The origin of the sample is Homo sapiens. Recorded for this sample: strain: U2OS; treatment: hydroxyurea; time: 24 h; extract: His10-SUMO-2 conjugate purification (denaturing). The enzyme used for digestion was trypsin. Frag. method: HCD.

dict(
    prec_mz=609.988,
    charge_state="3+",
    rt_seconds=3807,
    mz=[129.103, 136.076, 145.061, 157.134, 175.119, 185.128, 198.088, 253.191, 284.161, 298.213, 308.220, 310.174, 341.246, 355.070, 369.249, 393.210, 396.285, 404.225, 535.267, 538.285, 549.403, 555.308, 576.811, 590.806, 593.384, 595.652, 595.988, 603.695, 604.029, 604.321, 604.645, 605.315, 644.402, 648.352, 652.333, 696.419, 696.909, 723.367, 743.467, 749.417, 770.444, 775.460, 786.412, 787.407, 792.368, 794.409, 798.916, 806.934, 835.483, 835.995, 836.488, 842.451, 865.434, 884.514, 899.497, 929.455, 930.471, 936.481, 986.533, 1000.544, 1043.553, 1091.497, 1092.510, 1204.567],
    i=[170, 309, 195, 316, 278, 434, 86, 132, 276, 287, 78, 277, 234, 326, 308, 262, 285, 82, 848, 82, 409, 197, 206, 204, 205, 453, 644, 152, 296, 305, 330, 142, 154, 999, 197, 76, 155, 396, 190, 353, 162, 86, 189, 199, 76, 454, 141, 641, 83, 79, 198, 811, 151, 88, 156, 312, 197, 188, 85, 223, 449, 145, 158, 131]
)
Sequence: (carb)-TADSLRVLSGHLMQTR
P(correct): 99%
Intensity explained: 38% | Organism: Homo sapiens
Matched peaks: 175.12 (y1) | 404.23 (y3) | 535.27 (y4) | 648.35 (y5) | 393.21 (y6²⁺) | 929.46 (y8) | 749.42 (y13²⁺) | 806.93 (y14²⁺) | 842.45 (y15²⁺) | 145.06 (b1) | 786.41 (b7) | 899.50 (b8) | 986.53 (b9) | 1043.55 (b10) | 590.81 (b11²⁺) | 696.91 (y12-H2O²⁺) | 198.09 (b2-H2O) | 604.32 (prec-NH3³⁺)